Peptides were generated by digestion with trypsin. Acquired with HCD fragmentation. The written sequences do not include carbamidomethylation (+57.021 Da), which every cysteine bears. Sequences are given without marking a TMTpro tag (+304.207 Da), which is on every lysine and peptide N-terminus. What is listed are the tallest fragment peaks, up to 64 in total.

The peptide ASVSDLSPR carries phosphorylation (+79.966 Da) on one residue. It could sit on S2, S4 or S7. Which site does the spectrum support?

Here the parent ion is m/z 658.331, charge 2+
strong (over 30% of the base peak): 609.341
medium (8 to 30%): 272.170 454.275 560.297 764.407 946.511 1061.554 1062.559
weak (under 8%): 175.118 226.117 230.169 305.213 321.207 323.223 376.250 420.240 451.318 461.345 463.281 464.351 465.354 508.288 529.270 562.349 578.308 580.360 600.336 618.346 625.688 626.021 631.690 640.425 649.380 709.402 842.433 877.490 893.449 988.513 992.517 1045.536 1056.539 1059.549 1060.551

S7, not S4, is consistent with b4 at 649.380, b5 at 764.407 and b6 at 877.490. b2 at 463.281, b3 at 562.349 and b5 at 764.407: consistent with S7, not with S2. It sits on S7: ASVSDLS(+79.97)PR.

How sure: very high
Fragment assignments: y1 at 175.12 | y2 at 272.17 | whole tag at 305.21 | b1 at 376.25 | y4-98 at 454.28 | b2 at 463.28 | b3 at 562.35 | precursor-98(2+) at 609.34 | b4 at 649.38 | b5 at 764.41 | y8-98 at 842.43 | b6 at 877.49 | b7-98 at 946.51